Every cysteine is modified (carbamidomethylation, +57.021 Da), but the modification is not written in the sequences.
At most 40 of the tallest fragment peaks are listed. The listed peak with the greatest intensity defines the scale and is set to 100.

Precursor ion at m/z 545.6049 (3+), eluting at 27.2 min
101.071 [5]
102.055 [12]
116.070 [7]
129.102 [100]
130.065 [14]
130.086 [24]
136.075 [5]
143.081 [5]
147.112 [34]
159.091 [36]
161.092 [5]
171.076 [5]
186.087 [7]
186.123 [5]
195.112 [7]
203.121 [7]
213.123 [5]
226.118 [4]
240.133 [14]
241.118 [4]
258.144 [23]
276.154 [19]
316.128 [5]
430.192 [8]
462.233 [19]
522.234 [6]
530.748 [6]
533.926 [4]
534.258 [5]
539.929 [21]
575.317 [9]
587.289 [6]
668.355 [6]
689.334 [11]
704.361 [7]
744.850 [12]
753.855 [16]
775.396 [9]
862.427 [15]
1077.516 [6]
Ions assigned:
- y1, 147.112
- y2, 276.154
- y3, 462.233
- y4, 575.317
- y5, 704.361
- y6, 775.396
- y7, 862.427
- y9, 1077.516
- y12^2, 689.334
- y13^2, 753.855
- b2, 258.144
- b4, 430.192
- b10^2, 530.748
- b11^2, 587.289
- b13^2, 744.850
- y1-H2O, 129.102
- y1-NH3, 130.086
- b2-H2O, 240.133
- b2-NH3, 241.118
- b10-NH3^2, 522.234
- p-NH3^3, 539.929
- internal WE, 316.128
- immonium Q, 101.071
- immonium E, 102.055
- immonium W, 159.091
First choice: KEGDKSQSAEIWEK
P(correct): 0.99
Calculated mass: 1633.7948 Da; Error: -1.2 ppm; Share of listed intensity explained: 82%; Bonds covered: 11 of 13; Precursor neutral mass: 1633.793 Da; Order not fixed by the main ion series: G3-D4, S6-Q7

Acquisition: The biological source of the sample is Homo sapiens. Recorded for this sample: method: strong cation exchange fractionation; extract: strong cation exchange peptide fraction; fraction: SCX fraction 5. Proteins were proteolysed with trypsin. Fragmentation mode: HCD.